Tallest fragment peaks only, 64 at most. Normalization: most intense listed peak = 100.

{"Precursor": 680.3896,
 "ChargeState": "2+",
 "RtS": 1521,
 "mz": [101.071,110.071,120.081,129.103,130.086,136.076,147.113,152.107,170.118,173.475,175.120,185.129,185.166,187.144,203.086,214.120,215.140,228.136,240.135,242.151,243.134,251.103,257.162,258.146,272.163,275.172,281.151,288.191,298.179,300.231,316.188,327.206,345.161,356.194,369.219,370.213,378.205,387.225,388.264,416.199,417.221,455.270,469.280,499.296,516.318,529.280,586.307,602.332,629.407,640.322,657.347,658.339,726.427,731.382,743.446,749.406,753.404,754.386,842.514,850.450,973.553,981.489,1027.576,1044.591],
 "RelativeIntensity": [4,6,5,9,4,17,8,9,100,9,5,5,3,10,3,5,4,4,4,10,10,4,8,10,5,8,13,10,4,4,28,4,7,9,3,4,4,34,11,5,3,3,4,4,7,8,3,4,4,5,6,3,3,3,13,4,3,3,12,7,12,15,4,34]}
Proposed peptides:
1. TK(hib)AMVNLQIQK: high, 90%
Modified residues: hydroxyisobutyrylation on K2
Monoisotopic mass: 1358.7592 Da
Share of listed intensity explained: 45%
Cleavages seen: 8 of 10
Protein match: CDGSH iron-sulfur domain-containing protein 1 (Cisd1, Q91WS0)
Protein positions: 41-51
Precursor neutral mass: 1358.765 Da
Residues whose order the peaks leave open: T1-K2, Q8-I9
Fragment ions: 147.113 is y1; 275.172 is y2; 516.318 is y4; 629.407 is y5; 743.446 is y6; 842.514 is y7; 973.553 is y8; 1044.591 is y9; 316.188 is b2; 387.225 is b3; 731.382 is b6; 129.103 is y1-H2O; 130.086 is y1-NH3; 257.162 is y2-H2O; 258.146 is y2-NH3; 499.296 is y4-NH3; 1027.576 is y9-NH3; 298.179 is b2-H2O; 369.219 is b3-H2O; 288.191 is a2; 327.206 is int. VNL; 345.161 is int. MVN; 356.194 is int. NLQ; 370.213 is int. QIQ; 416.199 is int. AMVN; 417.221 is int. K(hib)AM; 469.280 is int. NLQI; 101.071 is imm Q

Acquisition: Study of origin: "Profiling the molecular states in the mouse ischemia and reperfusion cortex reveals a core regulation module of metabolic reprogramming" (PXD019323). The sample was prepared from Mus musculus. Proteolytic enzyme: trypsin. Recorded with HCD fragmentation (instrument: Q Exactive Plus).